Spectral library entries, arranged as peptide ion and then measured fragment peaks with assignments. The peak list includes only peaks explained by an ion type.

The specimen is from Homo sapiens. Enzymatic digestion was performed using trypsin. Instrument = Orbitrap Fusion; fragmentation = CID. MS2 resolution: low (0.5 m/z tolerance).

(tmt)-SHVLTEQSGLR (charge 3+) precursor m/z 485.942
```
	277.29, 350 (b3^2)
	375.30, 289 (b5-H2O^2)
	384.33, 186 (b5^2)
	432.28, 657 (y4)
	449.04, 221 (b6^2)
	454.32, 538 (b2)
	480.02, 999 (p-H2O^3)
	512.94, 243 (b7^2)
	547.41, 141 (b8-H2O^2)
	553.38, 343 (b3)
	554.41, 134 (b3 isotope)
	666.50, 135 (b4)
	689.34, 290 (y6)
	790.44, 720 (y7)
	791.46, 226 (y7 isotope)
	903.47, 151 (y8)
```
How sure: 99%

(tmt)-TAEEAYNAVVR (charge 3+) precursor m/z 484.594
```
	175.07, 117 (y1)
	274.15, 205 (y2)
	279.93, 85 (y5^2)
	330.88, 118 (b4^2)
	361.27, 268 (y6^2)
	366.25, 440 (b5^2)
	373.25, 420 (y3)
	397.00, 111 (y7^2)
	444.31, 385 (y4)
	445.34, 84 (y4 isotope)
	447.79, 605 (b6^2)
	452.34, 165 (y8-H2O^2)
	504.77, 176 (b7^2)
	531.41, 136 (b8-H2O^2 or b3)
	540.37, 999 (b8^2)
	558.39, 519 (y5)
	559.29, 168 (y5 isotope)
	589.83, 406 (b9^2)
	639.40, 379 (b10^2)
	660.41, 336 (b4)
	704.34, 134 (y6-NH3)
	721.39, 367 (y6)
	722.35, 84 (y6 isotope)
	731.39, 722 (b5)
	732.40, 172 (b5 isotope)
	894.48, 115 (b6)
```
How sure: 99%

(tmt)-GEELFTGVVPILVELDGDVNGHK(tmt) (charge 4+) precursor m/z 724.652
```
	450.01, 27 (y6^2)
	532.05, 288 (b8^2)
	535.74, 141 (y8^2)
	579.18, 323 (y14^3)
	581.52, 276 (b9^2)
	592.56, 119 (y9^2)
	612.11, 94 (y15^3)
	657.04, 79 (y10^2)
	658.38, 26 (b4)
	706.66, 161 (y11^2)
	743.15, 50 (b12^2)
	792.61, 94 (b13^2)
	805.58, 36 (b5)
	819.72, 29 (y13^2)
	868.31, 999 (y14^2)
	913.70, 86 (b15^2)
	917.79, 104 (y15^2)
	963.62, 58 (b7)
	964.53, 33 (b7 isotope)
	1062.64, 77 (b8)
	1063.57, 54 (b8 isotope)
	1161.67, 100 (b9)
	1162.68, 93 (b9 isotope)
```
How sure: 99%